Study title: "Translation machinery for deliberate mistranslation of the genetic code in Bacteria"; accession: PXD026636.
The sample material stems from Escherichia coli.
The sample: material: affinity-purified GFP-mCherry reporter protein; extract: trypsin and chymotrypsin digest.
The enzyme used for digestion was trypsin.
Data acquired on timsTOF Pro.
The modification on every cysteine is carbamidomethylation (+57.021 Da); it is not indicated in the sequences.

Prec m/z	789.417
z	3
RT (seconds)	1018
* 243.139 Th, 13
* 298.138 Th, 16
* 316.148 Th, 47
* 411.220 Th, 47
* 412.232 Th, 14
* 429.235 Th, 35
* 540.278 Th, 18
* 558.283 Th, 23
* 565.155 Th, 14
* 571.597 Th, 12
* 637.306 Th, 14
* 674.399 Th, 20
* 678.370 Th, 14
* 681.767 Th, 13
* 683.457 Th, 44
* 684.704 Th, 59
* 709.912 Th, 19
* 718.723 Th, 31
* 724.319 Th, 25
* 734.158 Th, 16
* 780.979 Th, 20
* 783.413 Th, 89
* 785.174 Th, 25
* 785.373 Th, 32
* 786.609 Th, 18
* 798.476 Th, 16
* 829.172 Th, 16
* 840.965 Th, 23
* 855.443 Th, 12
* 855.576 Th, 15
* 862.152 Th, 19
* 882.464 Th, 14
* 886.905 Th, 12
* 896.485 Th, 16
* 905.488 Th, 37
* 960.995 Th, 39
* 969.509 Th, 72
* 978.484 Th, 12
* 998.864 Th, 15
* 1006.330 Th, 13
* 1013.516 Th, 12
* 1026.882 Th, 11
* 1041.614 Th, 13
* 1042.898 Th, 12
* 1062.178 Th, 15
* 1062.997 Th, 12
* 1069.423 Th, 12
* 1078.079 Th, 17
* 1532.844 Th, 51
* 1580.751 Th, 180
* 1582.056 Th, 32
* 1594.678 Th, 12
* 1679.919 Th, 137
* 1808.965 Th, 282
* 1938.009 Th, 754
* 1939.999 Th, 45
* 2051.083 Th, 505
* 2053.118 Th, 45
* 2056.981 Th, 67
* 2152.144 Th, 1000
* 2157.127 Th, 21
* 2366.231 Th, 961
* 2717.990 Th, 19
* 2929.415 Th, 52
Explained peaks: 683.457 is y6; 798.476 is y7; 674.399 is y12++; 709.912 is y13++; 1532.844 is y14; 1679.919 is y15; 1808.965 is y16; 1938.009 is y17; 969.509 is y17++; 2051.083 is y18; 2152.144 is y19; 316.148 is b3; 429.235 is b4; 558.283 is b5; 896.485 is y16-NH3++; 960.995 is y17-NH3++; 298.138 is b3-H2O; 411.220 is b4-H2O; 783.413 is prec-H2O+++; 2366.231 is prec
Likeliest peptide: DVTIEEFNAVAHELDPIVAKR
P(correct): 0.99
Mods: none; Elemental formula: C105H168N28O34; Cleavages seen: 10 of 20; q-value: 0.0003; From protein: Galactokinase (galK, P0A6T4); Residues: 244-264; Protein's organism: Escherichia coli; Order not fixed by the main ion series: D1-V2, V10-L14, P16-R21